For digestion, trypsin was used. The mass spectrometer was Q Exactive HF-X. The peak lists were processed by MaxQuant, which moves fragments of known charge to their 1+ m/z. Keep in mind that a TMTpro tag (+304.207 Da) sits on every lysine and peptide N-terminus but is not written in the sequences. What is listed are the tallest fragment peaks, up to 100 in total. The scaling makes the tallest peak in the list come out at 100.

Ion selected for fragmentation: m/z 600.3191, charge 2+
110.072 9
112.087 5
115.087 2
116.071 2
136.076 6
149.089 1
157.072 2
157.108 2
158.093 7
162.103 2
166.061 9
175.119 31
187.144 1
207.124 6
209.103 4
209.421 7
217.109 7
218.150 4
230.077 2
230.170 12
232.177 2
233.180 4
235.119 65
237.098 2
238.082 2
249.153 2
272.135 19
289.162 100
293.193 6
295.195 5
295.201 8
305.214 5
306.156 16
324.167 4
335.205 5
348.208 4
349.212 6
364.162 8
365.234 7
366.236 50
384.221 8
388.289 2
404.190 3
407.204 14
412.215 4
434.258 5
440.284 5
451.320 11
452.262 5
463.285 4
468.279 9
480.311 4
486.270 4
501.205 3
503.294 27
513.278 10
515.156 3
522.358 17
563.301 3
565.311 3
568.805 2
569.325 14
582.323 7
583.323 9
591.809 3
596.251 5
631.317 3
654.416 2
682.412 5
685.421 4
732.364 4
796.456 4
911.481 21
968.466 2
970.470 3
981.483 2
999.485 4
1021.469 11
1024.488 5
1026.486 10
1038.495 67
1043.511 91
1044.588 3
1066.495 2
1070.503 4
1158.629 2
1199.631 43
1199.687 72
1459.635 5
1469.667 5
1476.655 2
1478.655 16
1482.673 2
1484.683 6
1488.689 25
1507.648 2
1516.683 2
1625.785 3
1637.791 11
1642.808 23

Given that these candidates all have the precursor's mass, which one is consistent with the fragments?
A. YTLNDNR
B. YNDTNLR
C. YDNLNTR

A. Tally of matched b and y ions: 10 for A, 5 for B and 4 for C.

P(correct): 99%
Peak identities: 112.087 = imm(R-NH3), 136.076 = imm(Y), 157.108 = y1-H2O, 158.093 = y1-NH3, 175.119 = y1, 272.135 = y2-NH3, 289.162 = y2, 305.214 = cleaved tag, 404.190 = y3, 440.284 = a1, 468.279 = b1, 501.205 = y4-NH3, 569.325 = b2, 591.809 = precursor-NH3^2, 631.317 = y5, 654.416 = a3, 682.412 = b3, 732.364 = y6, 796.456 = b4, 911.481 = b5, 1199.631 = precursor